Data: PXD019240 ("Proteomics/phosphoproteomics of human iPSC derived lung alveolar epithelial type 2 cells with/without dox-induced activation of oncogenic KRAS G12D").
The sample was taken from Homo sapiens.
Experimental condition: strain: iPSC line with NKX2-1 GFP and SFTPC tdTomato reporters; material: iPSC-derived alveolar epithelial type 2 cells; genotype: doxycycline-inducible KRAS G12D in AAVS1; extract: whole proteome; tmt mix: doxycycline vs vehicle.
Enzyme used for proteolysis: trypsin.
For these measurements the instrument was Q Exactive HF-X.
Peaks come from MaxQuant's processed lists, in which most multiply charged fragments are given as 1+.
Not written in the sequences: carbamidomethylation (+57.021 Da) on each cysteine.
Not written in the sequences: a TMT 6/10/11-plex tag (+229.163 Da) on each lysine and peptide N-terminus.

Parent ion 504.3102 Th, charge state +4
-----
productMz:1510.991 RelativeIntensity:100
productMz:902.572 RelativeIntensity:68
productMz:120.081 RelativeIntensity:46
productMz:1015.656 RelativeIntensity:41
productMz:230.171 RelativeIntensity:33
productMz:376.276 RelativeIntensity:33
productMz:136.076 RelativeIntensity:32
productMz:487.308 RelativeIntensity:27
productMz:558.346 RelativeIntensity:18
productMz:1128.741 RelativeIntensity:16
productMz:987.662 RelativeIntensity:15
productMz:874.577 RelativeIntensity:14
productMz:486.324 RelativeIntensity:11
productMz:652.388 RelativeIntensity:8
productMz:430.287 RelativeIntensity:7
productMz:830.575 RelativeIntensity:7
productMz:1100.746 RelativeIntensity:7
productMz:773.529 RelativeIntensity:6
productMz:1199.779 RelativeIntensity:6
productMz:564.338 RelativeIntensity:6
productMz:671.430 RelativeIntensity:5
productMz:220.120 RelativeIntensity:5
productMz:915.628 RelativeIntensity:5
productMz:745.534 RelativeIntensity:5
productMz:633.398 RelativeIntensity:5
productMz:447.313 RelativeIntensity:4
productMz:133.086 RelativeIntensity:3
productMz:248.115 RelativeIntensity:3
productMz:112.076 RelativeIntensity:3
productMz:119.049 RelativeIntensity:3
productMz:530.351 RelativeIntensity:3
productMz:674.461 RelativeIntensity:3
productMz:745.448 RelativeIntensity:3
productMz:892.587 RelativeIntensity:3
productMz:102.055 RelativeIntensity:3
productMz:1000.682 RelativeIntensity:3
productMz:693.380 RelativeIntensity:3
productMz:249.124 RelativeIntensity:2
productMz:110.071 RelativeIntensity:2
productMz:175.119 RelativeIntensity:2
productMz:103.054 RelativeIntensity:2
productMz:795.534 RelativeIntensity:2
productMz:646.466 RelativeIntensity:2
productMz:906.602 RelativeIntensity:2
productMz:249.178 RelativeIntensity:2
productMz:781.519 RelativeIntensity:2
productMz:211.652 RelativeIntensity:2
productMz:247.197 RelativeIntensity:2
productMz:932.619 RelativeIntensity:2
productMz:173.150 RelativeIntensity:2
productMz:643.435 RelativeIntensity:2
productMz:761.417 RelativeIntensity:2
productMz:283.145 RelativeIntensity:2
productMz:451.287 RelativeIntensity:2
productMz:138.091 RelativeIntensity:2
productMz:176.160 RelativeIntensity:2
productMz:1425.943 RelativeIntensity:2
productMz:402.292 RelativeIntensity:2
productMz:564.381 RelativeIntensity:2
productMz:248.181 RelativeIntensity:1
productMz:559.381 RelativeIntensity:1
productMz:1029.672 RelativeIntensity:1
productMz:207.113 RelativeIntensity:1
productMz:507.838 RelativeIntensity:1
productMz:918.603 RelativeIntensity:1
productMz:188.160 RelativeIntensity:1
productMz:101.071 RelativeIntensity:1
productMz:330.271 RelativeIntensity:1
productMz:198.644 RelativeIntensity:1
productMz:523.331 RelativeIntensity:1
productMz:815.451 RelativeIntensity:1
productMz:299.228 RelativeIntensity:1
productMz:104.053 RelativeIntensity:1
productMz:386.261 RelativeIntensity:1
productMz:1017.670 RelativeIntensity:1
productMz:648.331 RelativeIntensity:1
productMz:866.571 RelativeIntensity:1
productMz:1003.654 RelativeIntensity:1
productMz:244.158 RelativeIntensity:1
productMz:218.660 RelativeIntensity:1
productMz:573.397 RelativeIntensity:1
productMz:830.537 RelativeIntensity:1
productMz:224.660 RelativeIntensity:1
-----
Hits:
1) SKVELIAYFEK - 0.99
Calculated monoisotopic mass: 2013.2119 Da | Explained intensity: 58% | Backbone bonds with an ion: 8 of 10 | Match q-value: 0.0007 | Protein: Methyl-CpG-binding protein 2 (MECP2, P51608)
Interpreted peaks: immonium E at 102.06, immonium F at 120.08, immonium Y at 136.08, intact tag at 230.17, y2-H2O++ at 244.16, y1 at 376.28, y2-H2O at 487.31, a2 at 646.47, y3 at 652.39, b2 at 674.46, a3 at 745.53, b3 at 773.53, y4 at 815.45, a4 at 874.58, b4 at 902.57, a5 at 987.66, b5 at 1015.66, a6 at 1100.75, b6 at 1128.74, b7 at 1199.78